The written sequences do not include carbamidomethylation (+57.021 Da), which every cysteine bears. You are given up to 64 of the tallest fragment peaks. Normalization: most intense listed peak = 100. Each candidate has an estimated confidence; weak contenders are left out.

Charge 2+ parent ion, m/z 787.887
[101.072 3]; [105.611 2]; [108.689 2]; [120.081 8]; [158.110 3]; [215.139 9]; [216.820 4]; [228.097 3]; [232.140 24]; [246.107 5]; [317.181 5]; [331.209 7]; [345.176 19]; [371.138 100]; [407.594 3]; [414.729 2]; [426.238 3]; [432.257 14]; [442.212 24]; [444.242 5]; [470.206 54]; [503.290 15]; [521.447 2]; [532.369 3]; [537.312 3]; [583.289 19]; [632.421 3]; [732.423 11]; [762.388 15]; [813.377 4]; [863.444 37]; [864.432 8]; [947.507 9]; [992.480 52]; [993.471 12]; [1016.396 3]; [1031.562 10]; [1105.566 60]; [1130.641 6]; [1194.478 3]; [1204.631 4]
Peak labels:
- Imm-Q, 101.072
- y2, 232.140
- y3, 331.209
- b3, 371.138
- y4, 432.257
- a4, 442.212
- b4, 470.206
- y5, 503.290
- b5, 583.289
- y7, 762.388
- b7, 813.377
- y8, 863.444
- y9, 992.480
- y10, 1105.566
- y11, 1204.631
Likeliest peptide: [-17.0265]-QMQVLETCVATVGR (near certain)
Mods: cyclisation to pyroglutamate on the N-terminus | Bond coverage: 9 of 13 | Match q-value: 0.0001 | Protein match: Large ribosomal subunit protein uL2m (MRPL2, Q5T653) | Taxon: Homo sapiens

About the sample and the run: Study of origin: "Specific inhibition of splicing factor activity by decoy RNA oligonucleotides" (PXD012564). Sampled organism(s): Homo sapiens. Sample conditions: strain: HEK293; material: nuclear extract; extract: biotinylated RNA oligonucleotide pull-down. The peptides result from digestion with trypsin. Instrument used: Q Exactive. The software merged each recognised isotope cluster into one peak at charge 1.